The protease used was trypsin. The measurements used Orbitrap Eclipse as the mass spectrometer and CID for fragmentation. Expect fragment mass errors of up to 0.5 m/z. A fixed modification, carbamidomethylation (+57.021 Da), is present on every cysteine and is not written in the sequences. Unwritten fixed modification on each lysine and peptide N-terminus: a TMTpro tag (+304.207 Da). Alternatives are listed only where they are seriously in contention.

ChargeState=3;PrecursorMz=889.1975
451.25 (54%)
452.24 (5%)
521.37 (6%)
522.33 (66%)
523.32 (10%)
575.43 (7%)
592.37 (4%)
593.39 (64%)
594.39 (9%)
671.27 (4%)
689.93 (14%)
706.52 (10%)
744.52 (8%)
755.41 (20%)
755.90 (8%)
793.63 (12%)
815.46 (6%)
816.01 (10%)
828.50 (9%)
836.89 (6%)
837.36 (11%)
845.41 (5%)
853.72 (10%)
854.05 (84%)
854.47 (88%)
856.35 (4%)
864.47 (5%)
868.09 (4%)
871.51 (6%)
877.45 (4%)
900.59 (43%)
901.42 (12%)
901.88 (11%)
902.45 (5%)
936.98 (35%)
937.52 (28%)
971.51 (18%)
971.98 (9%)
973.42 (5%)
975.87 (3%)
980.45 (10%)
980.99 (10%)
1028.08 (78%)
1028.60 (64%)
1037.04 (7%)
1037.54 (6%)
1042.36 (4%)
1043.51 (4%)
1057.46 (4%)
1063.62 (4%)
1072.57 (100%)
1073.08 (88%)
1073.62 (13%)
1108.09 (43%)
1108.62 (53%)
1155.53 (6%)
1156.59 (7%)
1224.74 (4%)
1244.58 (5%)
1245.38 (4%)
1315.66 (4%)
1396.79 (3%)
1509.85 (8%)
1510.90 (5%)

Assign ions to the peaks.
451.25  y1+
522.33  y2+
593.39  y3+
706.52  y4+
793.63  y5+
864.47  y6+
1156.59  y8+
744.52  b5+
900.59  b7+
1224.74  b10+
1396.79  b12+
1509.85  b13+
755.41  b13++
837.36  b14++
901.88  b15++
936.98  b16++
980.45  b17++
1037.04  b18++
1072.57  b19++
1108.09  b20++
575.43  y3-H2O+
689.93  b12-H2O++
971.51  b17-H2O++
1028.08  b18-H2O++
1063.62  b19-H2O++
452.24  y1+ 13C
523.32  y2+ 13C
594.39  y3+ 13C
901.42  b7+ 13C
1510.90  b13+ 13C

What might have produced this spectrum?
VVAGIGVPQVTAIYEASLAAK (0.99)

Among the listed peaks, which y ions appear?
y1, y2, y3, y4, y5, y6 and y8.